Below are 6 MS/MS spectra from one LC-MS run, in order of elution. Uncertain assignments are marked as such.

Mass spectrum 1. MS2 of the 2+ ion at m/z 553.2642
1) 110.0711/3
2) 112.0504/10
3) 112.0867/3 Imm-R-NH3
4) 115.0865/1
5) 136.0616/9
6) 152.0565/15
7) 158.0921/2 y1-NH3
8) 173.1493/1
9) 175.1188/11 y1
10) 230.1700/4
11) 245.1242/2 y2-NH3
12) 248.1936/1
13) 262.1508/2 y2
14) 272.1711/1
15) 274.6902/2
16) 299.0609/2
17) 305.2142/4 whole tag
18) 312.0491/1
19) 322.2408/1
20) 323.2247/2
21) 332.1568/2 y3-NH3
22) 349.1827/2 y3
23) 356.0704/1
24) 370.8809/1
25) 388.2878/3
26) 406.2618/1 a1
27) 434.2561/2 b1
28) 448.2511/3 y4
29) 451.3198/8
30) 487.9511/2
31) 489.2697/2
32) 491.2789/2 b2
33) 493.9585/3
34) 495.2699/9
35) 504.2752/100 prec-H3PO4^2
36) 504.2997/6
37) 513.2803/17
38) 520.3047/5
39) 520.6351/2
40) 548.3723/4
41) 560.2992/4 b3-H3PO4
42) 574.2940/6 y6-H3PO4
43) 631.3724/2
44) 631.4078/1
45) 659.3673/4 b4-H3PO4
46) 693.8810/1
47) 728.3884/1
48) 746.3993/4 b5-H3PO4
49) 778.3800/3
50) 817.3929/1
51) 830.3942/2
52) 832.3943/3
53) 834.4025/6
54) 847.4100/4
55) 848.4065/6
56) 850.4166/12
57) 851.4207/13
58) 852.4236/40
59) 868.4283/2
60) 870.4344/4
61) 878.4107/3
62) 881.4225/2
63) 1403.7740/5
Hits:
#1 [+304.2071]-EGS[+79.9663]VSSR | very strong
Backbone bonds with an ion: 6 of 6 | From protein: Adenomatous polyposis coli protein (Apc, Q61315) | Protein positions: 98-104 | Observed mass: 1104.514 Da

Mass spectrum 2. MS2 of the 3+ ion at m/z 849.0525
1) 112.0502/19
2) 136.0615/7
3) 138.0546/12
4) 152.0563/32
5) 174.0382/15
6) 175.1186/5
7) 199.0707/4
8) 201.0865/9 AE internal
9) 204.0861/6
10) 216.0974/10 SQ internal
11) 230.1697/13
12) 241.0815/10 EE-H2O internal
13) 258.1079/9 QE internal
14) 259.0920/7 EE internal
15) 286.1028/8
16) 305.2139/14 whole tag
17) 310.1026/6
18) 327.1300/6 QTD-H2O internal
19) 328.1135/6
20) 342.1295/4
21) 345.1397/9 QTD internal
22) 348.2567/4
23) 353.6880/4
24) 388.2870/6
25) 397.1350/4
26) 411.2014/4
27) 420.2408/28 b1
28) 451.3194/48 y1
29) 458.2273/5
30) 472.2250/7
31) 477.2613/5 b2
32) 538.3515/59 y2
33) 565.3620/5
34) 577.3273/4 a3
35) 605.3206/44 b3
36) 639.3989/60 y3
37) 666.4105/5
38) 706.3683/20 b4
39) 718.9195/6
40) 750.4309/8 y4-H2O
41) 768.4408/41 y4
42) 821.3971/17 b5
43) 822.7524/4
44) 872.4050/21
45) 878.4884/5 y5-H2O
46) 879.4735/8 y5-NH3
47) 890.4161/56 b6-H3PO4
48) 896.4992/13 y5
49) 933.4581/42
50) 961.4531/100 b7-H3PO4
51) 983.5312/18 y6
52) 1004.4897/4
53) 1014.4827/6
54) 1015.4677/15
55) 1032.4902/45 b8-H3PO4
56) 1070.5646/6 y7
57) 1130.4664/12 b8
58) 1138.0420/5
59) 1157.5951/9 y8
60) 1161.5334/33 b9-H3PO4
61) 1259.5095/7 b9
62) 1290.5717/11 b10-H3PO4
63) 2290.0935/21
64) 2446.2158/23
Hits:
#1 [+304.2071]-DGQTDS[+79.9663]AAEESSSQETSK[+304.2071] | very strong
Backbone bonds with an ion: 15 of 17 | From protein: Peregrin (Brpf1, B2RRD7) | Protein positions: 853-870 | Observed mass: 2544.136 Da

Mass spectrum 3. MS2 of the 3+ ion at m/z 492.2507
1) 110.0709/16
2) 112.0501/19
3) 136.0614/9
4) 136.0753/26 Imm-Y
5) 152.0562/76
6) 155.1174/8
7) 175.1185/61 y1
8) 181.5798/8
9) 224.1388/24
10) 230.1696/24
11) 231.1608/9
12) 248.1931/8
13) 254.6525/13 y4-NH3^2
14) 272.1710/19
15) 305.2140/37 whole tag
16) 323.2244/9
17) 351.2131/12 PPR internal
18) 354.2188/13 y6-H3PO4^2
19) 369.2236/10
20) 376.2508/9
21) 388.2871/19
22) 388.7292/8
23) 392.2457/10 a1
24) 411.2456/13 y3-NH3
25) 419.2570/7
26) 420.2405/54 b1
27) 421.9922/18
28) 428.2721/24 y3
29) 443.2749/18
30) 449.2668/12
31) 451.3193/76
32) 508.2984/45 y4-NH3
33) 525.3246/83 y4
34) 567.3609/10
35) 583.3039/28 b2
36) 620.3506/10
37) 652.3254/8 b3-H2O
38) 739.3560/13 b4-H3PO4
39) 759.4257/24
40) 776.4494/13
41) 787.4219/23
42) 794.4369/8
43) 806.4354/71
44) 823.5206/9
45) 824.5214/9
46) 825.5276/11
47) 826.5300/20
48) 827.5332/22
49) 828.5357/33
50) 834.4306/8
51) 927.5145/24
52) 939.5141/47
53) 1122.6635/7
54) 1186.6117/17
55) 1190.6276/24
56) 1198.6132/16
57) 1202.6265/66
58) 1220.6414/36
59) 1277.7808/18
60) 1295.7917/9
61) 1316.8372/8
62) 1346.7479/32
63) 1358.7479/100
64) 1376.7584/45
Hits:
#1 [+304.2071]-DYSS[+79.9663]LPPRR | strong
#2 [+304.2071]-DYS[+79.9663]SLPPRR | very weak
Localization is not certain.
Backbone bonds with an ion: 5 of 8 | From protein: Dynamin-binding protein (Dnmbp, Q6TXD4) | Protein positions: 452-460 | Observed mass: 1473.730 Da

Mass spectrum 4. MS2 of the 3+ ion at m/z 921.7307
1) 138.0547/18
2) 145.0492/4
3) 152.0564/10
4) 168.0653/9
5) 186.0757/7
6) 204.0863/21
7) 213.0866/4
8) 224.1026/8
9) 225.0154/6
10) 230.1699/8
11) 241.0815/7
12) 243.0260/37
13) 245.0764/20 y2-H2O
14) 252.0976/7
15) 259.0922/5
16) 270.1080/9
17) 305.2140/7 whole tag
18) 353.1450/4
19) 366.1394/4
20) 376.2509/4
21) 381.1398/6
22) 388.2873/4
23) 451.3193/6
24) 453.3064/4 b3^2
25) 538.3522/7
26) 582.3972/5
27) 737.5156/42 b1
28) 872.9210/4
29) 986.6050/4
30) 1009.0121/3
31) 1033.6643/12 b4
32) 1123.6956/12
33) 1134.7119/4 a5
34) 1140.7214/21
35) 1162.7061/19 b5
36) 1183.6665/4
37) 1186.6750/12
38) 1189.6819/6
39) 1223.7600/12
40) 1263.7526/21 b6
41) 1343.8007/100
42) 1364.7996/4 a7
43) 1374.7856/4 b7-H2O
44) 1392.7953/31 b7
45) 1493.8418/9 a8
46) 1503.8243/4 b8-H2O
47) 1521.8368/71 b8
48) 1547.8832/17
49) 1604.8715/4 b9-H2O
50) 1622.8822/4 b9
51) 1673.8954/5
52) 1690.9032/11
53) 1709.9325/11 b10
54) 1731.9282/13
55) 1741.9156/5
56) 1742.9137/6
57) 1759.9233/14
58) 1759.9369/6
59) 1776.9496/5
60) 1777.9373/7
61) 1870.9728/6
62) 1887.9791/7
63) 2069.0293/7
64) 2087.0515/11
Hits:
#1 [+304.2071]-K[+304.2071]PAQETEETSS[+79.9663]QES[+79.9663]AEED | weak
#2 [+304.2071]-K[+304.2071]PAQETEETS[+79.9663]SQES[+79.9663]AEED | very weak
#3 [+304.2071]-K[+304.2071]PAQETEETS[+79.9663]S[+79.9663]QESAEED | very weak
Localization is not certain.
From protein: High mobility group protein HMGI-C (Hmga2, P52927) | Protein positions: 91-108 | Observed mass: 2762.170 Da

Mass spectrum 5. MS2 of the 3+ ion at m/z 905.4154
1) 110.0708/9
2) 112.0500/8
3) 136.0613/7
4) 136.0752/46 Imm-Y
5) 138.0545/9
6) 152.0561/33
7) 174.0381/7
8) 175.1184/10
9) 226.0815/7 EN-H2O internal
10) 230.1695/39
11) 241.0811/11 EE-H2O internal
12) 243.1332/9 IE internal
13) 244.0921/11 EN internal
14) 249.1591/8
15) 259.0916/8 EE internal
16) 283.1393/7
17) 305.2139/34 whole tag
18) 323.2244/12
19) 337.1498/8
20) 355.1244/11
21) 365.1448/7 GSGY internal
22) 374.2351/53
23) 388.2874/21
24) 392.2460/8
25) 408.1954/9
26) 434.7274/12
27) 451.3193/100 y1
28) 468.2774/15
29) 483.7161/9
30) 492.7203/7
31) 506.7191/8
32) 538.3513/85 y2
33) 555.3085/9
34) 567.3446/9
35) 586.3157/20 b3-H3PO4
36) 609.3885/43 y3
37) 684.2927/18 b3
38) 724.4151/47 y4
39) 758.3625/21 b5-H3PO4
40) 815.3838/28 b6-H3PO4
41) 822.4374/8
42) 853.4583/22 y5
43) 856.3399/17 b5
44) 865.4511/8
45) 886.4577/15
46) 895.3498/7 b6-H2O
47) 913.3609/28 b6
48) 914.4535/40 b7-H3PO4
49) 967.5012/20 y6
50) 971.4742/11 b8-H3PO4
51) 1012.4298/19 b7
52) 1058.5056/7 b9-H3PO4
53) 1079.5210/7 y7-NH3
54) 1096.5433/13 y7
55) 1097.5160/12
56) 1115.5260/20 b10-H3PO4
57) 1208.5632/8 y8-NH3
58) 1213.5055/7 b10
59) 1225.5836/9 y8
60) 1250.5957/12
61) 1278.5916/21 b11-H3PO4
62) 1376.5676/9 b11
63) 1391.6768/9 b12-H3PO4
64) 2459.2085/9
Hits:
#1 [+304.2071]-S[+79.9663]PDGDGVGSGYIEENEDASK[+304.2071] | very strong
Backbone bonds with an ion: 14 of 19 | From protein: F-box only protein 9 (Fbxo9, Q8BK06) | Protein positions: 126-145 | Observed mass: 2713.224 Da

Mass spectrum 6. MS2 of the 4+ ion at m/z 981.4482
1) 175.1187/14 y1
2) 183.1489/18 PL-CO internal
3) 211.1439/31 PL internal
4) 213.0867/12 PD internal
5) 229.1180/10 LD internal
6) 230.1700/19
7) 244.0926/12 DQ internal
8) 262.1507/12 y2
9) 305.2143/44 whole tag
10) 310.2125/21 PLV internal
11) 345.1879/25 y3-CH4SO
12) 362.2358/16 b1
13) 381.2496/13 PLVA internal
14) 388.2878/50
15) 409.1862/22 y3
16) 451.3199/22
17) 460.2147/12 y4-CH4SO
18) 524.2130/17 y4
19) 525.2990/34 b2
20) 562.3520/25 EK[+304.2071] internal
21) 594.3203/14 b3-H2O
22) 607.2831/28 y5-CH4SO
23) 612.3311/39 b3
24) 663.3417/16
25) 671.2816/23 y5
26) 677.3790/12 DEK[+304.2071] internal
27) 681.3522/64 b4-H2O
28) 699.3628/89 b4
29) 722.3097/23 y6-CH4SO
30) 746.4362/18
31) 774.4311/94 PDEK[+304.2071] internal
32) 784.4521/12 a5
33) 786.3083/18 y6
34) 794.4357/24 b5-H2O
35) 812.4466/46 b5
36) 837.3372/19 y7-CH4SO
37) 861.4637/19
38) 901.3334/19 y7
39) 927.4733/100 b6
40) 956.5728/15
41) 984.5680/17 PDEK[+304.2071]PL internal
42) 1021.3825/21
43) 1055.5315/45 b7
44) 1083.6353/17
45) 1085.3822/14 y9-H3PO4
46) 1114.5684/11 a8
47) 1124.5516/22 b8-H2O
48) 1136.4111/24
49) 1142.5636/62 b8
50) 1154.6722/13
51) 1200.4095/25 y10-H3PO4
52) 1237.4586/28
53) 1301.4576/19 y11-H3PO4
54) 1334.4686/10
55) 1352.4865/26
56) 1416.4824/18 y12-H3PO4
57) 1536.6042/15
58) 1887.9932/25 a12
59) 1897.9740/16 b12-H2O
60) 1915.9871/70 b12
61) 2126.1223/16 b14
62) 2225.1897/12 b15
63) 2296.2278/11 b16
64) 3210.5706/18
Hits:
#1 [+304.2071]-GYSSLDQSPDEK[+304.2071]PLVALDTDS[+79.9663]DDDFDM[+15.9949]SR | very strong
Backbone bonds with an ion: 19 of 28 | From protein: Protein FAM219A (Fam219a, Q9D772) | Protein positions: 67-95 | Observed mass: 3921.764 Da

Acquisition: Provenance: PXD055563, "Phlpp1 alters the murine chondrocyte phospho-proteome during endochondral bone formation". Species of origin: Mus musculus. Recorded for this sample: material: chondrocytes; extract: phosphopeptide enriched (Fe-NTA); fraction: 02. The protein sample was treated with trypsin for digestion. Spectra from Orbitrap Fusion Lumos.